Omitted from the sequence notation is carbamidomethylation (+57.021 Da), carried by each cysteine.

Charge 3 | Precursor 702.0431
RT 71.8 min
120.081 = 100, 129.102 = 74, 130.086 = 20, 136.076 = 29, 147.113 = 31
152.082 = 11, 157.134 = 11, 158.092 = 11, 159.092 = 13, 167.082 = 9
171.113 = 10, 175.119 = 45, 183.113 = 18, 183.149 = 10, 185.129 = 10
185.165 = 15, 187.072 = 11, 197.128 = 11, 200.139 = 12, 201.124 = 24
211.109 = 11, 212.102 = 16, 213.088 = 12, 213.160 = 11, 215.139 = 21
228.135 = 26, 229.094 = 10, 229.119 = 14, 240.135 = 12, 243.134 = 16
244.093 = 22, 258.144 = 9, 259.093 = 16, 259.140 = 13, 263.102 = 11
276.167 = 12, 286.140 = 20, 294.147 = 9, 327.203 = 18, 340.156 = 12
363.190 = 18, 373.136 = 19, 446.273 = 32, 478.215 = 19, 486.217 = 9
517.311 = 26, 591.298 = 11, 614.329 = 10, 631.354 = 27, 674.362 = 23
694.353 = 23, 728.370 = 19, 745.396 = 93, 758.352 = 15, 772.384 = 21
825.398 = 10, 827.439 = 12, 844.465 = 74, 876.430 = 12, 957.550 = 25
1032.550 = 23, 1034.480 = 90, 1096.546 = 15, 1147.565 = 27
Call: KALEESGGFDILVNNAGITR
Estimated probability: 99%
Mass error: +5.4 ppm
Cleavages seen: 11 of 19
Protein match: 3-oxoacyl-[acyl-carrier-protein] reductase (fabG, Q73Q46)
Position in protein: 76-95
Neutral mass: 2103.107 Da
Order not fixed by the main ion series: K1-A2, L3-G8, F9-D10, G17-I18
Peak identities: 120.081 = immonium F; 745.396 = y7; 1034.480 = b10; 844.465 = y8; 175.119 = y1; 446.273 = y4; 631.354 = y6; 1147.565 = b11; 517.311 = y5; 957.550 = y9; 201.124 = internal DI-CO; 215.139 = internal IT; 772.384 = b8; 728.370 = y7-NH3; 327.203 = internal LVN; 183.113 = b2-NH3; 243.134 = internal LE; 259.093 = internal EE; 185.165 = internal LV-CO; 229.119 = internal DI; 259.140 = y2-NH3; 276.167 = y2; 827.439 = y8-NH3; 200.139 = b2; 157.134 = internal AL-CO; 158.092 = y1-NH3; 213.160 = internal LV; 263.102 = internal FD; 197.128 = internal IT-H2O; 614.329 = y6-NH3; 229.094 = internal NN; 185.129 = internal AL; 171.113 = internal GI

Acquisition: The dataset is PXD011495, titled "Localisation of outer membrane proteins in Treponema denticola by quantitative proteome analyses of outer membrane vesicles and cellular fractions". The sample under study is from Treponema denticola ATCC 35405. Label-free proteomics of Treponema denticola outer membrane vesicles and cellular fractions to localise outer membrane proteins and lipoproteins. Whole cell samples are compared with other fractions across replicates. Protein cleavage by trypsin. The peptide ions were fragmented by HCD; the mass spectrometer was Q Exactive.